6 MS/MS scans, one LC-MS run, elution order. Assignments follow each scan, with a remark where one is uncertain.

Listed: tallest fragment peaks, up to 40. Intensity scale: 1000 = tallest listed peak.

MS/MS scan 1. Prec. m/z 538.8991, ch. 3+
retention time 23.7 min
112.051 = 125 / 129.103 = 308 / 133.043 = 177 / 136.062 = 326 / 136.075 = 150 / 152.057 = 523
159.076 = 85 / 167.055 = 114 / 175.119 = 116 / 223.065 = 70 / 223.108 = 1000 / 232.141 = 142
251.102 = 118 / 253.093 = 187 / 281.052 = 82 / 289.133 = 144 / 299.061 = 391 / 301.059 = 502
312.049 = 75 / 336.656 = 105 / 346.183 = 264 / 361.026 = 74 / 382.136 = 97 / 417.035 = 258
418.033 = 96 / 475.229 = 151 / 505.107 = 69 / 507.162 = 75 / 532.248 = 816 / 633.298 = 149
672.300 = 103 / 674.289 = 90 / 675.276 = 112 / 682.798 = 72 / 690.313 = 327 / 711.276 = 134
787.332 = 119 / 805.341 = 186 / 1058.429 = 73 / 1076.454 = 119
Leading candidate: SYC[+58.0055]KNGVN[+0.9840]GTGENGR
Match confidence: probable
Protein match: Integrin beta (Itgb1, G3HZ55) | Location: 399-413 | Species: Cricetulus griseus
Fragment matches: 136.075 imm Y, 159.076 internal GT, 175.119 y1+, 223.108 a2+, 232.141 y2+, 251.102 b2+, 336.656 y7-H2O++, 346.183 y3+, 475.229 y4+, 532.248 y5+, 633.298 y6+, 672.300 y7-H2O+, 674.289 y13-NH3++, 682.798 y13++, 690.313 y7+, 711.276 b6+, 787.332 y8-H2O+, 805.341 y8+

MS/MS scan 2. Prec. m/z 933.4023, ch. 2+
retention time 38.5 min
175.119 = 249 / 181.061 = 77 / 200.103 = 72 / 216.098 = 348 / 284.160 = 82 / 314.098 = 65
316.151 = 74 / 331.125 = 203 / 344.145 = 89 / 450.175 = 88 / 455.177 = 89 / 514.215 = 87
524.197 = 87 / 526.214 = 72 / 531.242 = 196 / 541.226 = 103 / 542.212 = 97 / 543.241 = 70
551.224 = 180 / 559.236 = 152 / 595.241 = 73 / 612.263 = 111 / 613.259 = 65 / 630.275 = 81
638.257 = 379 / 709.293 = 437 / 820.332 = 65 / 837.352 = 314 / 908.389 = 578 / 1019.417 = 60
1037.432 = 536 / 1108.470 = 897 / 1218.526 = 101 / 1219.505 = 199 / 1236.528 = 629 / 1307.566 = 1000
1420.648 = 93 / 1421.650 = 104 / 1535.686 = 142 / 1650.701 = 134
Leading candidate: SQDN[+0.9840]LAQAEAQASTC[+58.0055]NR
Match confidence: probable
Fragment matches: 175.119 y1+, 200.103 internal AQ, 216.098 b2+, 314.098 b3-NH3+, 331.125 b3+, 344.145 internal DN[+0.9840]L, 450.175 y3+, 531.242 a5+, 541.226 b5-H2O+, 542.212 b5-NH3+, 551.224 y4+, 559.236 b5+, 612.263 b6-H2O+, 630.275 b6+, 638.257 y5+, 709.293 y6+, 820.332 y7-NH3+, 837.352 y7+, 908.389 y8+, 1019.417 y9-H2O+, 1037.432 y9+, 1108.470 y10+, 1218.526 y11-H2O+, 1219.505 y11-NH3+, 1236.528 y11+, 1307.566 y12+, 1420.648 y13+, 1421.650 y13+ isotope, 1535.686 y14+, 1650.701 y15+

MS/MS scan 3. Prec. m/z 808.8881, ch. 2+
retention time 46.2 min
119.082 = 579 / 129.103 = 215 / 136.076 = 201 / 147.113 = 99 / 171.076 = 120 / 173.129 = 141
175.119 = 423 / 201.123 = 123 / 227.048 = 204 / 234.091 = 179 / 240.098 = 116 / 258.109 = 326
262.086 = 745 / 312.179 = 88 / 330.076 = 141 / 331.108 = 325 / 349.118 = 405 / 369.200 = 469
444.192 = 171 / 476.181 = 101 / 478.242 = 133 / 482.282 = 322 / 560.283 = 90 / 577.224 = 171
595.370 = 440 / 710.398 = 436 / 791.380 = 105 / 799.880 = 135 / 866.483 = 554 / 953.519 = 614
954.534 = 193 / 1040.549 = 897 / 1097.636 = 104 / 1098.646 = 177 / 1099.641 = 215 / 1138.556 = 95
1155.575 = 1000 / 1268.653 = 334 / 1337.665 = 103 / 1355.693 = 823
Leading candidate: TC[+58.0055]SLNSSGVDIIGHR
Match confidence: probable
Fragment matches: 175.119 y1+, 312.179 y2+, 369.200 y3+, 476.181 internal C[+58.0055]SLN, 482.282 y4+, 577.224 b5+, 595.370 y5+, 710.398 y6+, 799.880 parent-H2O++, 866.483 y8+, 953.519 y9+, 1040.549 y10+

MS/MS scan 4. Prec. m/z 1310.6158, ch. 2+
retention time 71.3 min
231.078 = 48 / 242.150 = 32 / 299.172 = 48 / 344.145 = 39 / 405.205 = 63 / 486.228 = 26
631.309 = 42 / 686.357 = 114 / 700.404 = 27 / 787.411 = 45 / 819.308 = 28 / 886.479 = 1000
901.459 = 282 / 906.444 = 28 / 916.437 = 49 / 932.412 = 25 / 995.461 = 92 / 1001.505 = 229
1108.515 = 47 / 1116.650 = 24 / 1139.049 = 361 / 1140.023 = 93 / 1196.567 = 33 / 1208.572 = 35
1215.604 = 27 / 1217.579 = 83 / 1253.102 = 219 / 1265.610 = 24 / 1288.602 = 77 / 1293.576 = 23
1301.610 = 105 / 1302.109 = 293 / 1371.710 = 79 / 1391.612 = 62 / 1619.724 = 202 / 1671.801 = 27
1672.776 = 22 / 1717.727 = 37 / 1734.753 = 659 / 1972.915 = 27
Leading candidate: DLDLSC[+58.0055]NITTDRVDDVRPEVTW
Match confidence: probable
Fragment matches: 344.145 b3+, 486.228 internal DRVD, 631.309 y5+, 686.357 y11++, 787.411 y6+, 886.479 y7+, 901.459 y15++, 932.412 b8+, 995.461 b17++, 1001.505 y8+, 1108.515 b19++, 1139.049 y19++, 1196.567 y20++, 1208.572 b21++, 1215.604 y10+, 1253.102 y21++, 1301.610 parent-H2O++, 1302.109 parent-NH3++, 1371.710 y11+, 1619.724 b14+, 1671.801 y14-NH3+, 1717.727 b15-NH3+, 1734.753 b15+

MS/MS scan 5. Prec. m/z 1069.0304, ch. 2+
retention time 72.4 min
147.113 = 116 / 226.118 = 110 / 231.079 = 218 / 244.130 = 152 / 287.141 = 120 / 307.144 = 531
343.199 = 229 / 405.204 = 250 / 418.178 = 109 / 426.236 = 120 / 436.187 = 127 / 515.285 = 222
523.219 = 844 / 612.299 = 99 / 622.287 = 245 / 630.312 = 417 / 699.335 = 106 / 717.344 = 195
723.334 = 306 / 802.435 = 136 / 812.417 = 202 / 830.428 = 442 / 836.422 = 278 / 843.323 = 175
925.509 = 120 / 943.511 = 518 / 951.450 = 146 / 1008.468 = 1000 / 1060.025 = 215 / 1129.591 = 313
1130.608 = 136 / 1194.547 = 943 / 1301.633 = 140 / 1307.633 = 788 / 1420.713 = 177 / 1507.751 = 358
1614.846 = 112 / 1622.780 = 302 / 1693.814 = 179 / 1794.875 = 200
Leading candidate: KN[+0.9840]VTADSILWGNLTVSEC[+58.0055]K
Match confidence: favoured
Fragment matches: 147.113 y1+, 226.118 b2-H2O+, 244.130 b2+, 343.199 b3+, 426.236 b4-H2O+, 515.285 b5+, 612.299 b6-H2O+, 630.312 b6+, 699.335 b7-H2O+, 717.344 b7+, 802.435 a8+, 812.417 b8-H2O+, 830.428 b8+, 925.509 b9-H2O+, 943.511 b9+, 951.450 y8+, 1008.468 y9+, 1060.025 parent-H2O++, 1129.591 b10+, 1194.547 y10+, 1307.633 y11+, 1420.713 y12+, 1507.751 y13+, 1622.780 y14+, 1693.814 y15+, 1794.875 y16+

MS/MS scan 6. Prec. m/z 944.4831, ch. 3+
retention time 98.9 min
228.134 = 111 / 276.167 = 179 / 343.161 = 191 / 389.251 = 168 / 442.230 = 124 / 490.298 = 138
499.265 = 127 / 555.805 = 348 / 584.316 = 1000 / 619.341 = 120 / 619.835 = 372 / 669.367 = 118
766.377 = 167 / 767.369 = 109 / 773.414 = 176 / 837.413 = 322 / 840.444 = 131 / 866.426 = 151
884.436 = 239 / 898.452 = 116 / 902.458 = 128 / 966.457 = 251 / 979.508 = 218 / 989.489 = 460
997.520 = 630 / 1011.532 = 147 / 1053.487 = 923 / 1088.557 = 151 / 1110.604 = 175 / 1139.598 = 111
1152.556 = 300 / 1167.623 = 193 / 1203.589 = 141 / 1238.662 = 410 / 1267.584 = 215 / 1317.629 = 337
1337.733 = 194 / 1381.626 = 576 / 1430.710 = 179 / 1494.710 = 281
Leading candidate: VPIQTN(+0.98)ETLLGAVINN(+0.98)VSEAM(+15.99)ETLTR
Match confidence: favoured
Runners-up: PVIQTN(+0.98)ETLLGAVINN(+0.98)VSEAM(+15.99)ETLTR [outside chance]
Fragment matches, taking the likeliest candidate: 228.134 internal IN, 276.167 y2+, 343.161 internal INN(+0.98), 389.251 y3+, 442.230 internal VINN(+0.98), 490.298 y4+, 619.341 y5+, 766.377 y6+, 773.414 y7-CH4SO+, 837.413 y7+, 866.426 b8-H2O+, 884.436 b8+, 902.458 y8-CH4SO+, 966.457 y8+, 979.508 b9-H2O+, 989.489 y9-CH4SO+, 997.520 b9+, 1053.487 y9+, 1088.557 y10-CH4SO+, 1110.604 b10+, 1152.556 y10+, 1167.623 b11+, 1203.589 y11-CH4SO+, 1238.662 b12+, 1267.584 y11+, 1317.629 y12-CH4SO+, 1337.733 b13+, 1381.626 y12+, 1430.710 y13-CH4SO+, 1494.710 y13+

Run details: This one is from Cricetulus griseus. The study characterises the cell surface proteome (surfaceome) of Chinese hamster ovary (CHO) production cells by cell surface capture of N-glycoproteins, combined with mRNA expression data, to find growth and survival signaling receptors and ligands. It is a descriptive inventory without experimental groups. The sample: strain: CHO cells; material: cells; extract: cell surface capture N-glycopeptides (biotin hydrazide, streptavidin, PNGaseF release). Protein digestion was performed with trypsin. Mass spectrometer: Q Exactive HF-X.